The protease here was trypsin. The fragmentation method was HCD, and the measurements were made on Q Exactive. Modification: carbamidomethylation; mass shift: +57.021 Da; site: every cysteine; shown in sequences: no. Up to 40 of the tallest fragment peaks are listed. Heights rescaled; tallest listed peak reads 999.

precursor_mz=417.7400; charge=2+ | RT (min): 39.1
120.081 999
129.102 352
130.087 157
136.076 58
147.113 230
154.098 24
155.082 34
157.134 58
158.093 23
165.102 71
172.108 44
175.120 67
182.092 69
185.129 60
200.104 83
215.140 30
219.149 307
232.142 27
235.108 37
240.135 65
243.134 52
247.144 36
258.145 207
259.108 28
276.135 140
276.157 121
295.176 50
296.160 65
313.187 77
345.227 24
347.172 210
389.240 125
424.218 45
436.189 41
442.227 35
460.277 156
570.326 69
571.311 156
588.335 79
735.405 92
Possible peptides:
1. VFQALEK | 99%
Theoretical neutral mass: 833.4647 Da
Precursor mass error: +0.9 ppm
Explained intensity: 84%
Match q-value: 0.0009
Ion assignments:
120.081 999 imm. F
129.102 352 y1-H2O
130.087 157 y1-NH3
136.076 58 ?
147.113 230 y1
154.098 24 ?
155.082 34 ?
157.134 58 int AL-CO
158.093 23 ?
165.102 71 ?
172.108 44 int QA-CO
175.120 67 ?
182.092 69 ?
185.129 60 int AL
200.104 83 int QA
215.140 30 int LE-CO
219.149 307 a2
232.142 27 ?
235.108 37 ?
240.135 65 ?
243.134 52 int LE
247.144 36 b2
258.145 207 y2-H2O
259.108 28 ?
276.135 140 int FQ
276.157 121 y2
295.176 50 ?
296.160 65 ?
313.187 77 int QAL
345.227 24 ?
347.172 210 int FQA
389.240 125 y3
424.218 45 ?
436.189 41 ?
442.227 35 int QALE
460.277 156 y4
570.326 69 y5-H2O
571.311 156 y5-NH3
588.335 79 y5
735.405 92 y6